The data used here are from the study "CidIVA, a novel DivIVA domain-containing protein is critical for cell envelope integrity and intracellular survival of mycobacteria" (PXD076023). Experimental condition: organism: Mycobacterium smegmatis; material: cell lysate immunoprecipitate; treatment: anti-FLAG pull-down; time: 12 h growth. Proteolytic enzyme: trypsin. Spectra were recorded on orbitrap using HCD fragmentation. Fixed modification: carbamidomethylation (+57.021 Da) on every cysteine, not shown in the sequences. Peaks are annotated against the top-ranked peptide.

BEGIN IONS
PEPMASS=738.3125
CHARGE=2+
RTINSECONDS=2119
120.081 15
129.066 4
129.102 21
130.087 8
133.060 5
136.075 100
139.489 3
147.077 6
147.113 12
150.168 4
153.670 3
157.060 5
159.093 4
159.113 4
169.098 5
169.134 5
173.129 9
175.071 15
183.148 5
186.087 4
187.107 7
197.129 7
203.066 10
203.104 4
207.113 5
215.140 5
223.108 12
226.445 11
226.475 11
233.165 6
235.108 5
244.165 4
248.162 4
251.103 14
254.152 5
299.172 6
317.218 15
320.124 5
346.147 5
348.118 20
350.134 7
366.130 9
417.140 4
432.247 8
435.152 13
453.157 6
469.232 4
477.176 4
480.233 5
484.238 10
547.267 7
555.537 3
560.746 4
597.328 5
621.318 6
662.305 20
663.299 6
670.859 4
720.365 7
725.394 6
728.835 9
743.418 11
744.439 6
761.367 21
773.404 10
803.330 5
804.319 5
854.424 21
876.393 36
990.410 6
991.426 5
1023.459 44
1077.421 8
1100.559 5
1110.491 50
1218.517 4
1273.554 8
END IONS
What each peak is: imm(F) 120.081, y1-H2O 129.102, y1-NH3 130.087, imm(Y) 136.075, y1 147.113, a2 175.071, b2 203.066, internal-SF-CO 207.113, internal-SY-CO 223.108, internal-SF 235.108, internal-SY 251.103, y3 317.218, b3-H2O 348.118, internal-SFD 350.134, b3 366.130, y4 432.247, b4-H2O 435.152, b4 453.157, y5 547.267, y6 662.305, y7 761.367, y8 876.393, y9 1023.459, y10 1110.491, y11 1273.554
Assignment: DSYSFDVDDDGLK (99%)
Mods: none | Formula: C63H90N14O27 | Explained intensity: 61% | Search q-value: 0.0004 | Order taken from the database: D1-S2, G11-L12